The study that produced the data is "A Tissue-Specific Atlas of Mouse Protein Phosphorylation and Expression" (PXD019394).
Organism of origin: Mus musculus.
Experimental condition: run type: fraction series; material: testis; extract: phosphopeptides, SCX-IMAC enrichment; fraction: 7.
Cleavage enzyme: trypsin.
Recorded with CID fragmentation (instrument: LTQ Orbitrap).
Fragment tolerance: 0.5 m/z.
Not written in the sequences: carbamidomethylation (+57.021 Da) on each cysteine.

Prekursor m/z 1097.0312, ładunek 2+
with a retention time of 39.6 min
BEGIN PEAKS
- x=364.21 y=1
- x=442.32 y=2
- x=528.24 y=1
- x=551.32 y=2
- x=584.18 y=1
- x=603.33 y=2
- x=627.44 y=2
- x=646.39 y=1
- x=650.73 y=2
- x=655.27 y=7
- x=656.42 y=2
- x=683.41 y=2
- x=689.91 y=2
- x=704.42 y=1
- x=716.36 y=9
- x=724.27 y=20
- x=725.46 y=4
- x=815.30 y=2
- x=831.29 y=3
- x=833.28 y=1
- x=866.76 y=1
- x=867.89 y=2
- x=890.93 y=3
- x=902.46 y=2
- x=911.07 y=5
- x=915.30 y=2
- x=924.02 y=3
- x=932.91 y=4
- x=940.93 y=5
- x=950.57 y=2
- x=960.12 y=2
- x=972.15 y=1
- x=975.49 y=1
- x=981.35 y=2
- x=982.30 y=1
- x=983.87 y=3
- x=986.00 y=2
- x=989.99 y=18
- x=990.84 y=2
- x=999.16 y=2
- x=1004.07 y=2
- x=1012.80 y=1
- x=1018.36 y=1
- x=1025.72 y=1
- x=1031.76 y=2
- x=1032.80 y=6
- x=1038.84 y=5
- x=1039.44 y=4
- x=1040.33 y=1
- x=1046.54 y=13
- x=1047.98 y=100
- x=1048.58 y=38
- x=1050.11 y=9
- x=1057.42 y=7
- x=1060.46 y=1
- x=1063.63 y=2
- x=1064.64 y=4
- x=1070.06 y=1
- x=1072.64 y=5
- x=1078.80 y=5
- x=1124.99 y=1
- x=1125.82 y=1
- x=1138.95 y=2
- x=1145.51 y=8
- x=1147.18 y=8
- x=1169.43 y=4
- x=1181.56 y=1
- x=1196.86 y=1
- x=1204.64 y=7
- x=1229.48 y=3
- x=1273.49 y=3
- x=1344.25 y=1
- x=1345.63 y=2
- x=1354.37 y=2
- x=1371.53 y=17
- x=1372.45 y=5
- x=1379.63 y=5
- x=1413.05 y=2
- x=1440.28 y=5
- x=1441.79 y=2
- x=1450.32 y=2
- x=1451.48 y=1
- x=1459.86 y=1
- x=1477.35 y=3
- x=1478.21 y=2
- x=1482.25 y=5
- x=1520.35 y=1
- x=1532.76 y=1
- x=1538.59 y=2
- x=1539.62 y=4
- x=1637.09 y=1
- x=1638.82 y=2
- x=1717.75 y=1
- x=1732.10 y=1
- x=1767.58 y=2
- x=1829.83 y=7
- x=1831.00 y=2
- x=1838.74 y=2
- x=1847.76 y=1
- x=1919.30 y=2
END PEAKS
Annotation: y7 (716.36), y8 (831.29), y11 (1046.54), y12 (1145.51), y14 (1371.53), y18^2 (932.91), y19^2 (989.99), b6 (655.27), b11 (1204.64), y16-H3PO4 (1539.62), y19-H3PO4^2 (940.93), b7-H3PO4 (724.27), b12-H2O (1273.49), b13-NH3 (1345.63), b14-H3PO4 (1379.63), b18-H2O (1829.83), b19-H3PO4^2 (911.07), a6 (627.44), precursor-H3PO4^2 (1047.98), b6+i (656.42), b7-H3PO4+i (725.46), y14+i (1372.45), b18-H2O+i (1831.00)
Matches:
* VDNARVS(ph)PEVGSADVASIAQK (secure)
PTMs: phosphorylation on S7 | Elemental formula: C88H150N27O36P | Precursor mass error: +0.2 ppm | Matched intensity: 54% | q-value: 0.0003